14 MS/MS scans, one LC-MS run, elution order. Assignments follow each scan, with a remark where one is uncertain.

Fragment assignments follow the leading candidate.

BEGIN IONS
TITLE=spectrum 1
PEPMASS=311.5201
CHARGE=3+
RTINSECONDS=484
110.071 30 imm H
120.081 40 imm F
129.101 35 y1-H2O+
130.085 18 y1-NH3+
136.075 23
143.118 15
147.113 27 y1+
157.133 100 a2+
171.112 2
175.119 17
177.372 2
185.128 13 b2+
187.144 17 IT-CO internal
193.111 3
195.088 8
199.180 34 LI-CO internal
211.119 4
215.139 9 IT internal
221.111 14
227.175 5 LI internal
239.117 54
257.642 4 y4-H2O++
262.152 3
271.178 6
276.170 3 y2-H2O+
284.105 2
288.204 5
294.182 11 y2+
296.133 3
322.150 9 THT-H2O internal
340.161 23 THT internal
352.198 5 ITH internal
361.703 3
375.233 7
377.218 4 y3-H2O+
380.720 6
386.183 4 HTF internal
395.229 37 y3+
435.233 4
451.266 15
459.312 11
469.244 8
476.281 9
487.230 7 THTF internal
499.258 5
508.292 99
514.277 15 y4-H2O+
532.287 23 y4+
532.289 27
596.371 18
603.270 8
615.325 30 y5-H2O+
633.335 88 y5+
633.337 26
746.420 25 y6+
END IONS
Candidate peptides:
- ALITHTFK via the M+2 peak	99%
Theoretical neutral mass: 929.5335 Da | Bond coverage: 6 of 7 | Measured neutral mass: 931.538 Da (M+2 peak)

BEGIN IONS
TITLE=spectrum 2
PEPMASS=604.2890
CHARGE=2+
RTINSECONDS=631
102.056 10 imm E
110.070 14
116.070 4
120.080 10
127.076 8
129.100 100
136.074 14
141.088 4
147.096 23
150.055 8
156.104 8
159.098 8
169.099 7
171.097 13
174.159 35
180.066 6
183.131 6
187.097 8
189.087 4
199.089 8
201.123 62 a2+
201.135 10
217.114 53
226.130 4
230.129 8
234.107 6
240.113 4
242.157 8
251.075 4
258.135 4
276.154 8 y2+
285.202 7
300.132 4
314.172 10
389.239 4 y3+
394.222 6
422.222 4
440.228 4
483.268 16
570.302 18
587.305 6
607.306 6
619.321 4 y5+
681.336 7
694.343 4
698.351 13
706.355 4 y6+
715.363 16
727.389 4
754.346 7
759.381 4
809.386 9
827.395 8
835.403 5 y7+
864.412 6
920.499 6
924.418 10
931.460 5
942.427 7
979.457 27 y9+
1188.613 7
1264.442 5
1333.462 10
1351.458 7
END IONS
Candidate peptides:
- DIGSESTEIKE	85%
Theoretical neutral mass: 1206.5616 Da | Bond coverage: 6 of 10 | Measured neutral mass: 1206.563 Da

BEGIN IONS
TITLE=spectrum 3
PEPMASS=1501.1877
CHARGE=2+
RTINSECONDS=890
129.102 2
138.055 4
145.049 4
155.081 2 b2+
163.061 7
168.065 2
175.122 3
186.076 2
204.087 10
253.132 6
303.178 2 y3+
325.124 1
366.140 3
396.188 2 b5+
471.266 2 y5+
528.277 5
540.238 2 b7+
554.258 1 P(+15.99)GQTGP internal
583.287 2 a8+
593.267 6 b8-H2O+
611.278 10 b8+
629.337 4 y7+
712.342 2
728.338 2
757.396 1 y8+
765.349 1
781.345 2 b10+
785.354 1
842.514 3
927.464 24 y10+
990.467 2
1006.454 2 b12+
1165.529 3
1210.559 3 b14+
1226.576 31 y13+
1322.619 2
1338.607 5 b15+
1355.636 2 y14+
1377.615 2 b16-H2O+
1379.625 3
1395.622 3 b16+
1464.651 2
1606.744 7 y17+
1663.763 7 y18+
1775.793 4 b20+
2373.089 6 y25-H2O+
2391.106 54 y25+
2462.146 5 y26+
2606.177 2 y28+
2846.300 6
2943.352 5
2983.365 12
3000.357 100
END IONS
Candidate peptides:
- GPP(+15.99)GASGAP(+15.99)GPQGFQGPPGEP(+15.99)GEP(+15.99)GQTGPAGAR	65%
Measured neutral mass: 3000.361 Da

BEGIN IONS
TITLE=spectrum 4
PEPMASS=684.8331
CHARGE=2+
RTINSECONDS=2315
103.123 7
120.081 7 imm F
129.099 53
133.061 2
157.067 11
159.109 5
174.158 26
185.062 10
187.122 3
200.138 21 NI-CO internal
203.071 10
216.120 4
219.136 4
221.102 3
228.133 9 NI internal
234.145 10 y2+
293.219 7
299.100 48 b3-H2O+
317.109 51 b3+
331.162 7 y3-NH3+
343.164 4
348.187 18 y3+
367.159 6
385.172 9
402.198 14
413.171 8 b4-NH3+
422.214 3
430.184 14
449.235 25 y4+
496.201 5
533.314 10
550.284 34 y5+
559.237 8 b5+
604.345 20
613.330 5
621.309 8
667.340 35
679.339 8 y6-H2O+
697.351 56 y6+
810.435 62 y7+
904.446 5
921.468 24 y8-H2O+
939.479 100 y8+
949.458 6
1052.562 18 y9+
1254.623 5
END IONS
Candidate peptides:
- N(+0.98)SNIELFTTNSK	65%
- NSN(+0.98)IELFTTNSK	30%
Measured neutral mass: 1367.652 Da

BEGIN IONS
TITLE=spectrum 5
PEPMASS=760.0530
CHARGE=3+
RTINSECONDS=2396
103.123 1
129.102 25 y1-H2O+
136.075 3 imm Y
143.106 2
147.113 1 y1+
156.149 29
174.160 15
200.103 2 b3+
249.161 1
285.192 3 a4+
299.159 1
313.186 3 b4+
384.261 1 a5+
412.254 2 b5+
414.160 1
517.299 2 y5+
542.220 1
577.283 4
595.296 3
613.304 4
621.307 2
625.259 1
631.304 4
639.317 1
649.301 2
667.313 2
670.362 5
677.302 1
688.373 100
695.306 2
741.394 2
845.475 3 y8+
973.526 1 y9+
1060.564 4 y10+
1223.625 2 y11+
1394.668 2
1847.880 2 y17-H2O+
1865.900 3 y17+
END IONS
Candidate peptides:
- AAGIVPSNDQTYSQSQIADALK via the M+1 peak	90%
Theoretical neutral mass: 2276.1285 Da | Bond coverage: 9 of 21 | Measured neutral mass: 2277.137 Da (M+1 peak)

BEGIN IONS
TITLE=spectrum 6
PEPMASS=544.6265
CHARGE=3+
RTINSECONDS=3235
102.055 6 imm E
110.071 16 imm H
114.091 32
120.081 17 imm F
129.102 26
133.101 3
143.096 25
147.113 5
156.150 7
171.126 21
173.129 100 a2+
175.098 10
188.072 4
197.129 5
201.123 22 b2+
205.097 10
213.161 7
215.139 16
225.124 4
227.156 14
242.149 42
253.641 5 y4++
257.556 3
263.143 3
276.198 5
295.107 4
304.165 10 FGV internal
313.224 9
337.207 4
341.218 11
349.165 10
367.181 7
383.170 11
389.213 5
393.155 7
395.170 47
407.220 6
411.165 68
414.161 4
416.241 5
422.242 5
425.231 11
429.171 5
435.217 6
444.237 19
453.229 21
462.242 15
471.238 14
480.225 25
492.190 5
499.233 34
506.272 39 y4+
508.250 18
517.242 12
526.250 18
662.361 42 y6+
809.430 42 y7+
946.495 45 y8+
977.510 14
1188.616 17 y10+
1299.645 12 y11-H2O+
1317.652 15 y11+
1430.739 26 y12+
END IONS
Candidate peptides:
- SIIELEHFGVPFSR via the M+1 peak	99%
Theoretical neutral mass: 1629.8515 Da | Bond coverage: 7 of 13 | Measured neutral mass: 1630.858 Da (M+1 peak)

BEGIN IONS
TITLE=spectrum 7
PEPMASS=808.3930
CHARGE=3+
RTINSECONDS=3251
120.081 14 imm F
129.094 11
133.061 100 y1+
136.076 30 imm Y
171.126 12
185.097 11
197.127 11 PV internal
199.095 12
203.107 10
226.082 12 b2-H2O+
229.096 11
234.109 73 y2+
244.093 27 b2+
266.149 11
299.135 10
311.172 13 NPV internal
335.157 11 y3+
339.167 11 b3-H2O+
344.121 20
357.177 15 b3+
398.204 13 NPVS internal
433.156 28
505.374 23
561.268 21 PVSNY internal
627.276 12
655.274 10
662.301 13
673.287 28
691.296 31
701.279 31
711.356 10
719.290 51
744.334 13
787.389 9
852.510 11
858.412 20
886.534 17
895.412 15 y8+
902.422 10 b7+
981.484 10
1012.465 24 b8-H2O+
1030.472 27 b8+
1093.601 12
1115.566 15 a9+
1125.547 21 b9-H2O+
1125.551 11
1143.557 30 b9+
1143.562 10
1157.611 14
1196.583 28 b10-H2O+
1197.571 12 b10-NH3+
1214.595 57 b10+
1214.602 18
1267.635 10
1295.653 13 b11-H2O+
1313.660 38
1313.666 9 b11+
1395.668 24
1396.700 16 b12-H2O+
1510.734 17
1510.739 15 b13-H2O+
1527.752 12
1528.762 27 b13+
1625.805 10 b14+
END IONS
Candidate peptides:
- ENLFFNHQLAVTNPVSNYTTN	99%
Theoretical neutral mass: 2422.1553 Da | Bond coverage: 12 of 20 | Measured neutral mass: 2422.157 Da

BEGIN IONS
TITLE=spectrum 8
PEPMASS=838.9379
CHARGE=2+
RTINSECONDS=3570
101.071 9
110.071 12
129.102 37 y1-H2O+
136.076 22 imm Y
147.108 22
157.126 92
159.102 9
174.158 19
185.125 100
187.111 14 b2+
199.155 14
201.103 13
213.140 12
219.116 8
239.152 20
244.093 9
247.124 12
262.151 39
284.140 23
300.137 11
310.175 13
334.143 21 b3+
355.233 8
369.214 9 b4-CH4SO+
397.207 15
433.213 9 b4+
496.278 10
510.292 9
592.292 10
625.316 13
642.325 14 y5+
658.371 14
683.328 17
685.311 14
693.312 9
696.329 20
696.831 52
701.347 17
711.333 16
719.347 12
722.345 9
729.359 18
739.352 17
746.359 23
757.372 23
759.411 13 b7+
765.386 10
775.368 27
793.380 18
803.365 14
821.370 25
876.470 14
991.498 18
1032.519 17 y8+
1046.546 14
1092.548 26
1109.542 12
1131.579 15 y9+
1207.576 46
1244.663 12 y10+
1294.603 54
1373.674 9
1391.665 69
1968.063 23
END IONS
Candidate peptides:
- SVM(+15.99)VLVNYIYFNAK	85%
Theoretical neutral mass: 1675.8644 Da | Bond coverage: 7 of 13 | Measured neutral mass: 1675.861 Da

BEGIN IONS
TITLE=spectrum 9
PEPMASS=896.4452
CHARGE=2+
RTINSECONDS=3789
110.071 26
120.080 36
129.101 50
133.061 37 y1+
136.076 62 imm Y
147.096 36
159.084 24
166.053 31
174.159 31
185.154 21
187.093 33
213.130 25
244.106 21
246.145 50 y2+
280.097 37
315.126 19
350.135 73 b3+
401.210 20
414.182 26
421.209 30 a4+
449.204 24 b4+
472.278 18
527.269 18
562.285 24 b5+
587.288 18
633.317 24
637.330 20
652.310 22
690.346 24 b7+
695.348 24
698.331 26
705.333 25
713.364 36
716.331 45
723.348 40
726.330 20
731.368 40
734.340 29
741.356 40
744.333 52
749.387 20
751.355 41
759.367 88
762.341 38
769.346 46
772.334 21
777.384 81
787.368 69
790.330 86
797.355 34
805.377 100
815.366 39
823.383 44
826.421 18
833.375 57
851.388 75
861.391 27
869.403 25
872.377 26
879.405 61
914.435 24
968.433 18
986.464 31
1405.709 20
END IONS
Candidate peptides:
- YADVLAGVNDTAENLIN	90%
Theoretical neutral mass: 1790.8687 Da | Bond coverage: 6 of 16 | Measured neutral mass: 1790.876 Da

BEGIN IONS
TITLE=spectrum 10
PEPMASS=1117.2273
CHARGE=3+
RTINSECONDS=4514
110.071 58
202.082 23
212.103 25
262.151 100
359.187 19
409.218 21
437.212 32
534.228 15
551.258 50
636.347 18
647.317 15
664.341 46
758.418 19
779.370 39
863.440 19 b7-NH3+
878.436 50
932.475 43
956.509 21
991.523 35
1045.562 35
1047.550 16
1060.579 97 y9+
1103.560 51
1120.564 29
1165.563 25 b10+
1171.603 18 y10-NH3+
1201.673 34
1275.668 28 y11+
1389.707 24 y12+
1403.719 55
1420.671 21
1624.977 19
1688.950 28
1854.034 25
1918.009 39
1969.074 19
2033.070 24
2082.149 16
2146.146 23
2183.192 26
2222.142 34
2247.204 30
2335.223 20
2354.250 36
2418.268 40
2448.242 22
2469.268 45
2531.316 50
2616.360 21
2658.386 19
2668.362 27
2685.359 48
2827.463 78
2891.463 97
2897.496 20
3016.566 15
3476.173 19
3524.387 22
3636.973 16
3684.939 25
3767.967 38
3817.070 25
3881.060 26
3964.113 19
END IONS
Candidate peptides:
- QFTLKDFSTN(-17.03)PNSADVVLNSQPVLNYDALR	15%
- Q(-17.03)FTLKDFSTNPNSADVVLNSQPVLNYDALR	10%
- QFTLKDFSTNPN(-17.03)SADVVLNSQPVLNYDALR	10%
Measured neutral mass: 3348.660 Da

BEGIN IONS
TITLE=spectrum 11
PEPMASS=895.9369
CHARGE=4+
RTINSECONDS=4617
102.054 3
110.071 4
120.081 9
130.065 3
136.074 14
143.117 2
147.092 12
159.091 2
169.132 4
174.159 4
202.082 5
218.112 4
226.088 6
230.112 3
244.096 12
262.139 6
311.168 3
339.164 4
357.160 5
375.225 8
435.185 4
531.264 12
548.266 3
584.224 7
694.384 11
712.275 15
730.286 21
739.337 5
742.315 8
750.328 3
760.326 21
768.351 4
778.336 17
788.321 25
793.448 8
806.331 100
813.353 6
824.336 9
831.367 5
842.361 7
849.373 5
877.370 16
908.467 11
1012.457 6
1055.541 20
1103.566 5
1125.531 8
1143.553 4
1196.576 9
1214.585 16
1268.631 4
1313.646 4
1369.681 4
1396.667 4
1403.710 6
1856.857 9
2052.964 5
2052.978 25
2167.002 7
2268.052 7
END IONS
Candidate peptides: none found
Measured neutral mass: 3579.718 Da

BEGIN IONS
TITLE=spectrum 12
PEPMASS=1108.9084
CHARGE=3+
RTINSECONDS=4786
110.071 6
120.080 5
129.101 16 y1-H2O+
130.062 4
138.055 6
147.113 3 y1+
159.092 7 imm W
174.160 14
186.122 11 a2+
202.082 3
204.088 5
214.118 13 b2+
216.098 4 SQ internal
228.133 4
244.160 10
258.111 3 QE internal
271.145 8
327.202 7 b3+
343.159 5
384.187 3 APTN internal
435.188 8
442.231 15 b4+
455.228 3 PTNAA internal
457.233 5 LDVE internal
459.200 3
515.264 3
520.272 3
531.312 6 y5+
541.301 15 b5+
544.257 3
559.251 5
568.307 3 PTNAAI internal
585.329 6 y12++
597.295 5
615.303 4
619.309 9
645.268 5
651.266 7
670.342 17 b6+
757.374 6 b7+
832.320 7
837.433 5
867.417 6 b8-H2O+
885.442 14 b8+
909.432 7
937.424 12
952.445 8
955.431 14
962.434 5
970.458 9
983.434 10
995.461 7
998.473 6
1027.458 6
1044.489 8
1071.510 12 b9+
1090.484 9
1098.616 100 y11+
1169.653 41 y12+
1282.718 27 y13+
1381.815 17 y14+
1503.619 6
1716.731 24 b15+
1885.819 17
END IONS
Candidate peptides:
- NVLDVESQWEDGSQELIVIAPTNAAISSLPK via the M+1 peak	99%
Theoretical neutral mass: 3322.6933 Da | Bond coverage: 15 of 30 | Measured neutral mass: 3323.703 Da (M+1 peak)

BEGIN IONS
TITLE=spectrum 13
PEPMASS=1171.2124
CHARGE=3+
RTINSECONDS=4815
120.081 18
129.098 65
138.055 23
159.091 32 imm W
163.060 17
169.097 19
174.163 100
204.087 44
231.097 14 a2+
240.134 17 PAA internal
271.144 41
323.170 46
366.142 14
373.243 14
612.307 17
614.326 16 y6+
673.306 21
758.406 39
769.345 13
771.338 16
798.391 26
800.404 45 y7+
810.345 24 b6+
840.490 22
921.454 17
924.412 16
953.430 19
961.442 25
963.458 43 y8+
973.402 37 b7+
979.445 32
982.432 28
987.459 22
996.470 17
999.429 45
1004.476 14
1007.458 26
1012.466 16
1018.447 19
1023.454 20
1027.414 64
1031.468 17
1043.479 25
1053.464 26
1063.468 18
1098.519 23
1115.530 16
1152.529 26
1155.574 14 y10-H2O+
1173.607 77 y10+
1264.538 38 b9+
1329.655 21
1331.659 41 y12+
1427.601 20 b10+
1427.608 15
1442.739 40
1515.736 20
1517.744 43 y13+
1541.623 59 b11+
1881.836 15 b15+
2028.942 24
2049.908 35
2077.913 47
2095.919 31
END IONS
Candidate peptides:
- EEDWHLYYQYNPAATIWGTPLYWGH(+15.99)AVSK	20%
- EEDWHLYYQYNPAATIWGTPLYW(+15.99)GHAVSK	5%
Measured neutral mass: 3510.615 Da

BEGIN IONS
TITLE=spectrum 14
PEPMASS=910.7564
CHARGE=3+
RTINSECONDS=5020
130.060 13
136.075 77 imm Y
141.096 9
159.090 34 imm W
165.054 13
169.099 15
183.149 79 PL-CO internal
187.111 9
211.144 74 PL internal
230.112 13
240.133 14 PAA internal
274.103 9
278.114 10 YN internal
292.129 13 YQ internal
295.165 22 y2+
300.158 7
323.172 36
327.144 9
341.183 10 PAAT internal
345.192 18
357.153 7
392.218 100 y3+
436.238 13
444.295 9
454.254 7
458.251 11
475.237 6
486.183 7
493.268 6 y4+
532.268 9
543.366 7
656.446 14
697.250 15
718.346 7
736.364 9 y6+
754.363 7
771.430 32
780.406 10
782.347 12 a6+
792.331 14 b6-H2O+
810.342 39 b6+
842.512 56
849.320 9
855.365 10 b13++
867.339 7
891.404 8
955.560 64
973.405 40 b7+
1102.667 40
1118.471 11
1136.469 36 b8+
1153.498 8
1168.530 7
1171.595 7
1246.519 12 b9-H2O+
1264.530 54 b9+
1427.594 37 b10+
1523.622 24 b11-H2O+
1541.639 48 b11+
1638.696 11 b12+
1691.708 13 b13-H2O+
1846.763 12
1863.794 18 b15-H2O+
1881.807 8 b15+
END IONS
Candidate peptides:
- EEDWHLYYQYNPAATIWGTPLY	99%
Theoretical neutral mass: 2729.2438 Da | Bond coverage: 13 of 21 | Measured neutral mass: 2729.247 Da

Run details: Digestion protease: trypsin.